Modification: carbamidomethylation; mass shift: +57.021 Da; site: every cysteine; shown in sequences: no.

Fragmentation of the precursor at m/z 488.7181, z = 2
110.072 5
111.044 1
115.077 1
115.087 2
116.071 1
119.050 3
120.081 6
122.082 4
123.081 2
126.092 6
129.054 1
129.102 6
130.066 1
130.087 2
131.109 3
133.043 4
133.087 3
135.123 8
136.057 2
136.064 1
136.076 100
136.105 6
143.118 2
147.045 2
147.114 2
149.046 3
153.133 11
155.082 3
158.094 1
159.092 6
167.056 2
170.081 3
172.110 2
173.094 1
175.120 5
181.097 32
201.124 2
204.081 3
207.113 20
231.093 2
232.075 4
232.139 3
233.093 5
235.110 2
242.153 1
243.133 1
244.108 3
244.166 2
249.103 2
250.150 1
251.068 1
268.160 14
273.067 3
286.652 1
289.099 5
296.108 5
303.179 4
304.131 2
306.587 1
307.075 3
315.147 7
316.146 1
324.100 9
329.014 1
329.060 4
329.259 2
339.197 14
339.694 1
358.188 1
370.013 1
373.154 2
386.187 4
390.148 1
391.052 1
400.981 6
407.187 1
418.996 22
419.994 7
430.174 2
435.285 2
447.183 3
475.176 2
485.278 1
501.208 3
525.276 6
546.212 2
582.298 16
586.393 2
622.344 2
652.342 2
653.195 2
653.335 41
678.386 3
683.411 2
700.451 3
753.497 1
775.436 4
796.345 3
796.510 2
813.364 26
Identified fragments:
  153.13 y1 +K[Label:13C(6)]
  268.16 y2 +D
  339.20 y3 +A
  525.28 y4 +W
  582.30 y5 +G
  653.34 y6 +A
  813.36 y7 +C
  407.19 y7^2
  324.10 b2 +YC
  135.12 y1-H2O
  136.11 y1-NH3
  250.15 y2-H2O
  796.35 y7-NH3
  296.11 a2
  204.08 internal CA-CO
  232.08 internal CA
  244.11 internal GW
  315.15 internal AGW
  430.17 internal GWAD
  475.18 internal CAGW
  133.04 immonium C(cam)
  136.08 immonium Y
  159.09 immonium W
Top hit: YCAGWADK[Label:13C(6)]
ID confidence: 99%
Other possibilities: nothing close
Modifications: a heavy SILAC label on K8; Formula: C37[13C]6H59N11O13S; Calculated mass: 975.4216 Da; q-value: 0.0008; From protein: Aldehyde dehydrogenase 1A1 (Aldh1a1, P24549); Species: Mus musculus; Order not fixed by the main ion series: none

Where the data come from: Sample species: Mus musculus. Liver extracts in 8 M urea with inhibitors, mixed with heavy SILAC reference, reduced, alkylated, LysC/trypsin digested, HLB desalted; anti-malonyl-lysine immunoaffinity enrichment; nanoLC C18 90-min gradient on Orbitrap Exploris 480. Sample details: material: liver; genotype: Acsf3 knockdown (sh-Acsf3); time: 21 hour; extract: anti-malonyl-lysine antibody enrichment; spike-in: heavy SILAC liver reference mix. enzyme=trypsin. Fragmentation: HCD; instrument: Orbitrap Exploris 480.